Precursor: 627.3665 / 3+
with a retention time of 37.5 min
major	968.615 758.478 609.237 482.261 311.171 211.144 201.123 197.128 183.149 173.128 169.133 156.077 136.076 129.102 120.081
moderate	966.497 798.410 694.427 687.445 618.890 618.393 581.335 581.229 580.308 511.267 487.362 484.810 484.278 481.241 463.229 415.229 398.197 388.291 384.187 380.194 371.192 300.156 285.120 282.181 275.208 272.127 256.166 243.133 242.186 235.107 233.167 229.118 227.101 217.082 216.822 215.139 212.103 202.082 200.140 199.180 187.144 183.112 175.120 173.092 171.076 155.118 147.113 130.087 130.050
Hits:
* ISNPVNSTVPIAAEVLKK - probable
Formula: C84H146N22O26
Monoisotopic mass: 1879.0779 Da
Precursor error: -0.1 ppm
Share of listed intensity explained: 37%
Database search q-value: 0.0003
Neutral mass: 1879.078 Da
Stretches of unproven order: I1-S2, N3-V9, P10-I11, A13-E14
Ion assignments: 147.113 is y1, 275.208 is y2, 388.291 is y3, 487.362 is y4, 687.445 is y6, 758.478 is y7, 968.615 is y9, 484.810 is y9^2+, 201.123 is b2, 129.102 is y1-H2O, 130.087 is y1-NH3, 183.112 is b2-H2O, 173.128 is a2, 256.166 is IAA internal, 282.181 is PIA internal, 300.156 is AEV internal, 311.171 is NPV internal, 371.192 is AAEV internal, 482.261 is PIAAE internal

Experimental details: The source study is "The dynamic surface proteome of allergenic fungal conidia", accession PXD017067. Sample conditions: organism: Alternaria alternata; material: resting conidia. Proteins were cut into peptides with trypsin. What were the spectra measured on? Q Exactive.